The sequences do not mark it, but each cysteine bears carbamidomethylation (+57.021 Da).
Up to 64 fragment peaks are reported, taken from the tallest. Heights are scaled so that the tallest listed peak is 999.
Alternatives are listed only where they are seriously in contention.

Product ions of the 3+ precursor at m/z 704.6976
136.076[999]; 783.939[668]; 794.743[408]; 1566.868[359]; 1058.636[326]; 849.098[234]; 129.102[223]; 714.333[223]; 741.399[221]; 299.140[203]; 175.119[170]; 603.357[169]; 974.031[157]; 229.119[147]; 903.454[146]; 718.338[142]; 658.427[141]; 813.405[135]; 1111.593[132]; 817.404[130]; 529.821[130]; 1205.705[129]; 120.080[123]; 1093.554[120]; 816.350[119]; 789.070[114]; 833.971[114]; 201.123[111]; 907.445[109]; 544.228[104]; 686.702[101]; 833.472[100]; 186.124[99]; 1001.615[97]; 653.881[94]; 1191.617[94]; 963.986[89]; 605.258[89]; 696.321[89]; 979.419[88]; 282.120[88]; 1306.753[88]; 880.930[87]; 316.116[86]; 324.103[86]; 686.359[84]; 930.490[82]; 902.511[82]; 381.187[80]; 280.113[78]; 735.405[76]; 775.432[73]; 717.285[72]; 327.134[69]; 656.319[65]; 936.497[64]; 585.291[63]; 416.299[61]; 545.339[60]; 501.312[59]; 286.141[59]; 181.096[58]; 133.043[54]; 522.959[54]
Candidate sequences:
1. GKIGLDFCKYLVLDEADR, probability 0.99
Calculated mass: 2111.0721 Da
Share of listed intensity explained: 28%
Cleavages seen: 9 of 17
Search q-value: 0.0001
Fragment assignments:
136.076[999] immonium Y; 783.939[668] n/a; 794.743[408] n/a; 1566.868[359] n/a; 1058.636[326] n/a; 849.098[234] n/a; 129.102[223] n/a; 714.333[223] n/a; 741.399[221] n/a; 299.140[203] n/a; 175.119[170] y1+; 603.357[169] n/a; 974.031[157] n/a; 229.119[147] n/a; 903.454[146] b16-NH3++; 718.338[142] y6+; 658.427[141] n/a; 813.405[135] n/a; 1111.593[132] n/a; 817.404[130] y7+; 529.821[130] n/a; 1205.705[129] n/a; 120.080[123] immonium F; 1093.554[120] y9+; 816.350[119] n/a; 789.070[114] n/a; 833.971[114] n/a; 201.123[111] n/a; 907.445[109] y15++; 544.228[104] n/a; 686.702[101] n/a; 833.472[100] n/a; 186.124[99] b2+; 1001.615[97] n/a; 653.881[94] n/a; 1191.617[94] n/a; 963.986[89] y16++; 605.258[89] y5+; 696.321[89] n/a; 979.419[88] n/a; 282.120[88] n/a; 1306.753[88] n/a; 880.930[87] n/a; 316.116[86] int DEA; 324.103[86] n/a; 686.359[84] n/a; 930.490[82] y8+; 902.511[82] n/a; 381.187[80] n/a; 280.113[78] n/a; 735.405[76] n/a; 775.432[73] n/a; 717.285[72] n/a; 327.134[69] n/a; 656.319[65] n/a; 936.497[64] n/a; 585.291[63] n/a; 416.299[61] n/a; 545.339[60] n/a; 501.312[59] n/a; 286.141[59] int GLD; 181.096[58] y3++; 133.043[54] immonium C(cam); 522.959[54] n/a

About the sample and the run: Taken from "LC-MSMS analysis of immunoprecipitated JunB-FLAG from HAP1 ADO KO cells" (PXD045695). Sample from Homo sapiens. The sample: strain: HAP1; material: cells; genotype: ADO knockout, transfected with JUNB-FLAG plasmid; health: chronic myelogenous leukemia derived cell line; treatment: non-targeting control siRNA; dose: 25 nM siRNA; medium: IMDM; extract: JUNB-FLAG immunoprecipitation (Flag-Trap), Arg-C digest. Mass spectrometer Orbitrap Eclipse, fragmentation HCD.